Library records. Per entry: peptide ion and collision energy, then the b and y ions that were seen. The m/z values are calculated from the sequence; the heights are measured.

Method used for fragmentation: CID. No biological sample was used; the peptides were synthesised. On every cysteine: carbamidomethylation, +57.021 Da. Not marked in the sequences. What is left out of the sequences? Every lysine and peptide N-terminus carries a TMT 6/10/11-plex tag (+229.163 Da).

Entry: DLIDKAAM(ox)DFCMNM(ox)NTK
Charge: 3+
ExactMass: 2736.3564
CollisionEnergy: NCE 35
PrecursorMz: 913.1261
m_z: [345.197,376.276,477.323,522.329,557.847,571.365,572.262,591.366,593.366,666.883,686.392,724.397,738.402,797.931,847.864,852.445,877.947,943.467,983.485,1000.488,1026.493,1043.650,1074.006,1140.548,1143.516,1197.090,1290.584]
int: [118,176,118,59,176,118,118,118,118,118,999,588,59,176,118,118,353,235,118,118,411,118,59,823,118,118,470]
assignment: ["b1","y1","y2","b5^2","b6^2","b3","y7^2","y3","b7^2","b8^2","b4","b9^2","y4","b10^2","y12^2","y5","b11^2","b12^2","y6","b13^2","y13^2","b5","b14^2","y15^2","y7","y16^2","y8"]

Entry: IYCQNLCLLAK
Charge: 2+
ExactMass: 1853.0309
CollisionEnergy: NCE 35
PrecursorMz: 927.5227
m_z: [343.254,376.276,447.313,473.801,506.318,530.823,560.397,594.852,666.348,673.481,674.868,756.399,794.407,833.512,908.450,946.596,1021.534,1060.639,1181.564,1188.697,1294.649,1348.728,1407.733,1478.770,1511.791]
int: [500,769,809,40,549,40,519,20,330,549,90,20,440,899,669,460,719,529,579,370,579,579,739,649,999]
assignment: ["b1","y1","y2","y6^2","b2","y7^2","y3","y8^2","b3","y4","y9^2","y10^2","b4","y5","b5","y6","b6","y7","b7","y8","b8","y9","b9","b10","y10"]

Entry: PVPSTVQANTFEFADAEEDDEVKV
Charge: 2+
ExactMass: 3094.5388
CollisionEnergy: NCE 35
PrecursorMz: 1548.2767
m_z: [475.344,574.413,610.376,703.455,711.424,810.492,818.482,933.509,938.551,1009.588,1043.986,1062.552,1123.631,1143.534,1191.594,1193.068,1224.679,1243.592,1262.631,1287.108,1335.635,1371.747,1377.658,1385.169,1448.695,1489.737,1500.790,1595.764,1647.858,1718.895,1724.806,1833.922,1871.875,1904.959,1972.922]
int: [100,100,40,310,160,140,350,120,170,130,10,190,140,20,100,20,110,10,999,40,70,110,220,20,170,519,330,210,120,120,110,609,120,80,140]
assignment: ["y2","y3","b4","y4","b5","b6","y5","y6","b7","b8","y16^2","y7","b9","y18^2","y8","y19^2","b10","y20^2","y9","y21^2","y22^2","b11","y10","y23^2","y11","b23^2","b12","y12","b13","b14","y13","b15","y14","b16","y15"]

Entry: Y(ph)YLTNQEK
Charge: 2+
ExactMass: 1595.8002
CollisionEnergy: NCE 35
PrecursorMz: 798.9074
m_z: [376.276,473.200,505.318,633.377,636.263,747.420,749.347,848.468,850.395,961.552,964.438,1092.496,1124.615,1221.539]
int: [200,170,100,100,90,150,999,250,40,110,100,80,180,190]
assignment: ["y1","b1","y2","y3","b2","y4","b3","y5","b4","y6","b5","b6","y7","b7"]

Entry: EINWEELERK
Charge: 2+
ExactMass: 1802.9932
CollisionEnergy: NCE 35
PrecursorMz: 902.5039
m_z: [359.213,376.276,452.277,472.297,516.798,532.377,586.340,609.838,661.419,666.859,714.870,723.401,772.419,774.503,1030.504,1032.589,1143.588,1218.668,1272.631,1332.711,1428.732,1445.795]
int: [330,370,20,160,20,430,270,40,80,70,200,999,310,350,460,280,130,290,549,410,310,350]
assignment: ["b1","y1","y5^2","b2","y6^2","y2","b3","y7^2","y3","y8^2","b9^2","y9^2","b4","y4","b6","y6","b7","y7","b8","y8","b9","y9"]

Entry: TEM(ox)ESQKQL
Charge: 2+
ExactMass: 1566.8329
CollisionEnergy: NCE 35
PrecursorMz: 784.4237
m_z: [331.218,460.260,554.797,607.296,617.418,619.318,654.847,718.876,736.339,745.477,823.370,832.509,951.429,961.552,1108.587,1237.630,1308.687]
int: [106,353,12,59,188,24,376,999,835,176,47,505,106,141,223,71,35]
assignment: ["b1","b2","y7^2","b3","y3","y8^2","b7^2","b8^2","b4","y4","b5","y5","b6","y6","y7","y8","b7"]